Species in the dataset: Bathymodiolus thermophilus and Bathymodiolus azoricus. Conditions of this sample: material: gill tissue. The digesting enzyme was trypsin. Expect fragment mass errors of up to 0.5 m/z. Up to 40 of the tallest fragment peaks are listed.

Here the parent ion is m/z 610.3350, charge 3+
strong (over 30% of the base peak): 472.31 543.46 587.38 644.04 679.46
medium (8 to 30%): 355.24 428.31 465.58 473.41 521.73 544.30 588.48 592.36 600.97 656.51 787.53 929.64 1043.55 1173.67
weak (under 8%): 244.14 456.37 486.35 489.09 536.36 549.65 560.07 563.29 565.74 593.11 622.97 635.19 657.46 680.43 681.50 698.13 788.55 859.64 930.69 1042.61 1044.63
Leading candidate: DQAISIVMALMLAPVEK, very high
Monoisotopic mass: 1827.9838 Da
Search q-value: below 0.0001
Precursor neutral mass: 1827.983 Da
Ion assignments: 472.31 is y4, 543.46 is y5 +A, 656.51 is y6 +L, 787.53 is y7 +M, 486.35 is y9++ +AL, 244.14 is b2 +DQ, 428.31 is b4 +AI, 929.64 is b9, 465.58 is b9++, 1042.61 is b10 +L, 521.73 is b10++, 1173.67 is b11 +M, 587.38 is b11++, 644.04 is b12++ +L, 679.46 is b13++ +A, 592.36 is y11-H2O++, 456.37 is b9-H2O++, 473.41 is y4 iso1, 544.30 is y5 iso1, 657.46 is y6 iso1, 788.55 is y7 iso1, 930.69 is b9 iso1